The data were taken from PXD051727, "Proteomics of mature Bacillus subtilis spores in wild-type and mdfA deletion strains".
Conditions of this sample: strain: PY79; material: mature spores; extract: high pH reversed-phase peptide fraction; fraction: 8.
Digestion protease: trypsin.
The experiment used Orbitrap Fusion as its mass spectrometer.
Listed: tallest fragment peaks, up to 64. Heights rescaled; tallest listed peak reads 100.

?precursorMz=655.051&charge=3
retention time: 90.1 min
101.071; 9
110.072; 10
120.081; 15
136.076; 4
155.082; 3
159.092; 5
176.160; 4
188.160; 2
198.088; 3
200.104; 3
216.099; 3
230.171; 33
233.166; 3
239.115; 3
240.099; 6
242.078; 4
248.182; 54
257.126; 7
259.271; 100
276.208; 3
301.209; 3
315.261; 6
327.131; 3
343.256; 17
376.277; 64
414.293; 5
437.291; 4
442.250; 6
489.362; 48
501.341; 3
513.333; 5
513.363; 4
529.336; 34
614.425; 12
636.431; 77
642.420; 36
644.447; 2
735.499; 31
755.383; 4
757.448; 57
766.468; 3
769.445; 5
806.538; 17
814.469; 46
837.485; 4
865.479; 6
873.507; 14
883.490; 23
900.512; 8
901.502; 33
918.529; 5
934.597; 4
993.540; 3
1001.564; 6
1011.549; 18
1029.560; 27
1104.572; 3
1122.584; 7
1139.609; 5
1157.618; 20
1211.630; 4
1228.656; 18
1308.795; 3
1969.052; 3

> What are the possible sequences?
{"[+229.1629]-LWIDGSQQAVFLK[+229.1629]": "confident"}

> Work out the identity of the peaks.
376.28 y1, 489.36 y2, 636.43 y3, 735.50 y4, 806.54 y5, 934.60 y6, 343.26 b1, 529.34 b2, 642.42 b3, 757.45 b4, 814.47 b5, 901.50 b6, 1029.56 b7, 1157.62 b8, 1228.66 b9, 883.49 b6-H2O, 1011.55 b7-H2O, 1139.61 b8-H2O, 1211.63 b9-NH3, 315.26 a1, 501.34 a2, 614.43 a3, 873.51 a6, 1001.56 a7, 198.09 int(SQ-H2O), 200.10 int(QA), 216.10 int(SQ), 257.13 int(QQ), 101.07 imm Q, 120.08 imm F, 159.09 imm W, 230.17 tag ion